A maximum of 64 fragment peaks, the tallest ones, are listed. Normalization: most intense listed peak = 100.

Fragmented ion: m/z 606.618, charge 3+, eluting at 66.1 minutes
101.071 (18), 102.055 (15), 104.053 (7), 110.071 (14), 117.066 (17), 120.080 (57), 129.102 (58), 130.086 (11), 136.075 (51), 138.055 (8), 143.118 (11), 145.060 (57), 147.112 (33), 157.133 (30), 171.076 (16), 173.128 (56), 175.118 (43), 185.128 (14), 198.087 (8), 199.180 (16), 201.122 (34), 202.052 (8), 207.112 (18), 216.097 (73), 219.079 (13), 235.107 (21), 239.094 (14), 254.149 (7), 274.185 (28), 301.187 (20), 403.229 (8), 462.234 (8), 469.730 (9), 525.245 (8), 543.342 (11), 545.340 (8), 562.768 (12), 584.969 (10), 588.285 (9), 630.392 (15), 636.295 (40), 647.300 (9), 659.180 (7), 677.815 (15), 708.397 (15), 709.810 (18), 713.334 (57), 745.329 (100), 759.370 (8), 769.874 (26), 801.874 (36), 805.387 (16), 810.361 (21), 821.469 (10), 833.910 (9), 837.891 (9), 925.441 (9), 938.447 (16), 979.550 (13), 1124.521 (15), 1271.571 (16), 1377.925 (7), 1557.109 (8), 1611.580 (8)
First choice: SGAIAM(+15.99)FGEKYEDEVR 99%
Calculated monoisotopic mass: 1816.8302 Da | Backbone bonds with an ion: 12 of 15 | Measured neutral mass: 1816.832 Da | Order not fixed by the main ion series: S1-G2, G8-E9, E12-D13
Explained peaks: 745.33 [y12²⁺]; 216.10 [b3]; 713.33 [y12-CH4SO²⁺]; 120.08 [Imm-F]; 145.06 [b2]; 136.08 [Imm-Y]; 175.12 [y1]; 636.30 [y10²⁺]; 801.87 [y13²⁺]; 157.13 [int(AI-CO)]; 274.19 [y2]; 769.87 [y13-CH4SO²⁺]; 810.36 [y6]; 709.81 [y11²⁺]; 117.07 [a2]; 1271.57 [y10]; 938.45 [y7]; 677.82 [y11-CH4SO²⁺]; 1124.52 [y9]; 102.06 [Imm-E]; 185.13 [int(AI)]; 219.08 [int(AM(+15.99))]; 562.77 [y9²⁺]; 469.73 [y7²⁺]; 647.30 [y5]; 403.23 [y3]; 525.25 [y8-H2O²⁺]; 198.09 [b3-H2O]; 462.23 [int(FGEK)]; 104.05 [Imm-M]

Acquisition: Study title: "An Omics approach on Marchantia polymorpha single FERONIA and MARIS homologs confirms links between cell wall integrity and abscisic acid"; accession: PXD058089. The biological source of the sample is Marchantia polymorpha. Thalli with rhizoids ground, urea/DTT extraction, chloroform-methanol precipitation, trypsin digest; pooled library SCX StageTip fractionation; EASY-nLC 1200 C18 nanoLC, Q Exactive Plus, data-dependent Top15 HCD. Conditions of this sample: run type: fraction series; material: thallus with rhizoids; pooled conditions: Tak-1, Tak-2, Mpfer-1, Mpmri-1; extract: strong cation exchange fractionation; fraction: SCX fraction 8. The proteins had been digested by trypsin. The peptide ions were fragmented by HCD; the mass spectrometer was Q Exactive Plus.